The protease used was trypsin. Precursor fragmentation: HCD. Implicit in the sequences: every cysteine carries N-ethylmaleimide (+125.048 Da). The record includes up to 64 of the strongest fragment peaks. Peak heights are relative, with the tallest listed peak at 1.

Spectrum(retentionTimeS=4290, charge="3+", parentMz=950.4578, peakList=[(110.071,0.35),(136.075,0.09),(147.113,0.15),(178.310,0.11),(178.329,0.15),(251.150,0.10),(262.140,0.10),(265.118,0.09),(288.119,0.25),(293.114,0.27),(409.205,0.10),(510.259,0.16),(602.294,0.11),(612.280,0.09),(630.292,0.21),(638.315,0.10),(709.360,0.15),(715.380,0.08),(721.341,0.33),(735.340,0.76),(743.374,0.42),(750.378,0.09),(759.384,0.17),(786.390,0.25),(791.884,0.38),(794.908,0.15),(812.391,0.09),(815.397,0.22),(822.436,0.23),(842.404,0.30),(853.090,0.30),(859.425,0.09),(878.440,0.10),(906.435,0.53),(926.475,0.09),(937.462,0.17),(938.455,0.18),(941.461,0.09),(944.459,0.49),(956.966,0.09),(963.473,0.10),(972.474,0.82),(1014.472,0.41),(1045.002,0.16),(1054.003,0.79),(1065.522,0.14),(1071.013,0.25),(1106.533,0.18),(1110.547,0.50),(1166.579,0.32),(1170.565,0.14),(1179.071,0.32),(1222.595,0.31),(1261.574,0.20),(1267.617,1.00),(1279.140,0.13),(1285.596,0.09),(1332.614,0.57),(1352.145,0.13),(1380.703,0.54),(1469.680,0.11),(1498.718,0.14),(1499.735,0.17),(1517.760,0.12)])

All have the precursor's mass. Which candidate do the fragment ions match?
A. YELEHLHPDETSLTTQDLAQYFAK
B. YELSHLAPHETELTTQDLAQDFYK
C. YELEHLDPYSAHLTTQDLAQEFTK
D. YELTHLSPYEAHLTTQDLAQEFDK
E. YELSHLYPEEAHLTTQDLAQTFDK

Which one? E, YELSHLYPEEAHLTTQDLAQTFDK. b and y ions matched to peaks: 7 for A, 11 for B, 5 for C, 9 for D and 38 for E.

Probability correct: 99%
Ion assignments: 147.113 is y1; 262.140 is y2; 409.205 is y3; 510.259 is y4; 638.315 is y5; 709.360 is y6; 822.436 is y7; 937.462 is y8; 1065.522 is y9; 1166.579 is y10; 1267.617 is y11; 1380.703 is y12; 1517.760 is y13; 759.384 is y13 2+; 794.908 is y14 2+; 859.425 is y15 2+; 972.474 is y17 2+; 1054.003 is y18 2+; 1110.547 is y19 2+; 1179.071 is y20 2+; 1222.595 is y21 2+; 815.397 is y21 3+; 1279.140 is y22 2+; 853.090 is y22 3+; 293.114 is b2; 630.292 is b5; 743.374 is b6; 906.435 is b7; 1261.574 is b10; 1332.614 is b11; 1469.680 is b12; 735.340 is b12 2+; 791.884 is b13 2+; 842.404 is b14 2+; 956.966 is b16 2+; 1014.472 is b17 2+; 1071.013 is b18 2+; 1106.533 is b19 2+; 1170.565 is b20 2+; 1352.145 is b23 2+; 1499.735 is y13-H2O; 750.378 is y13-H2O 2+; 786.390 is y14-NH3 2+; 963.473 is y17-H2O 2+; 1045.002 is y18-H2O 2+; 612.280 is b5-H2O; 265.118 is a2; 602.294 is a5; 715.380 is a6; 878.440 is a7; 944.459 is parent-H2O 3+; 251.150 is internal HL; 110.071 is H immonium; 136.075 is Y immonium